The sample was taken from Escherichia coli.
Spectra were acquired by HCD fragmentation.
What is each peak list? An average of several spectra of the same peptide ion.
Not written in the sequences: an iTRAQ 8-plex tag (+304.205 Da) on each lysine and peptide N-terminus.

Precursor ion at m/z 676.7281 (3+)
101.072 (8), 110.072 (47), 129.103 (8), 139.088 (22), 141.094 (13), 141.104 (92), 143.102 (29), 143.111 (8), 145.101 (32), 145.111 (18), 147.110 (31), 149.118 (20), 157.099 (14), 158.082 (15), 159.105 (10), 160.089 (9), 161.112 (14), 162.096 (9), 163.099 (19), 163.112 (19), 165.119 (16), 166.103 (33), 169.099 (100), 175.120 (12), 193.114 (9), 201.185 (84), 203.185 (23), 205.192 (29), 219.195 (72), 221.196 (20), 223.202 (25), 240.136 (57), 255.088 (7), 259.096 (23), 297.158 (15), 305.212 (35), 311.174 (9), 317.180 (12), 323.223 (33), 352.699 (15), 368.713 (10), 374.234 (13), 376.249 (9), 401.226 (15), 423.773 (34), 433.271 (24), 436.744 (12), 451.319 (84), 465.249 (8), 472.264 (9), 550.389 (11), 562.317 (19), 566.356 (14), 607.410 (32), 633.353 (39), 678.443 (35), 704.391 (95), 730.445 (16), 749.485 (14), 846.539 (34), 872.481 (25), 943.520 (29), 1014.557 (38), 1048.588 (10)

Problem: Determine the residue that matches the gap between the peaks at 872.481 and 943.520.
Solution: Taking the difference yields 71.039, in agreement with alanine (A), residue mass 71.037.

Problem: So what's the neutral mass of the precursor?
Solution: Take the m/z, subtract 1.00728, multiply what remains by 3, and you get 2027.162 Da.

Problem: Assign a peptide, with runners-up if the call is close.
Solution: QEAAPAAAPAPAAGVK
Assignment confidence: 99%

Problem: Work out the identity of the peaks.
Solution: 101.072 is imm Q | 240.136 is int AAP | 297.158 is int PAAG | 305.212 is whole tag | 311.174 is int AAPA | 423.773 is y6^2+ | 433.271 is b1 | 451.319 is y1 | 465.249 is int PAPAAG | 550.389 is y2 | 562.317 is b2 | 607.410 is y3 | 633.353 is b3 | 678.443 is y4 | 704.391 is b4 | 749.485 is y5 | 846.539 is y6 | 872.481 is b6 | 943.520 is b7 | 1014.557 is b8

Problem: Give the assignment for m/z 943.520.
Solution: Peak at m/z 943.520, assigned b7: the first 7 residues (QEAAPAA), charge 1+.

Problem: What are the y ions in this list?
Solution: y1, y2, y3, y4, y5 and y6.

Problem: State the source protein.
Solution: Dihydrolipoyllysine-residue acetyltransferase component of pyruvate dehydrogenase complex (aceF, P06959), residues 192 to 207.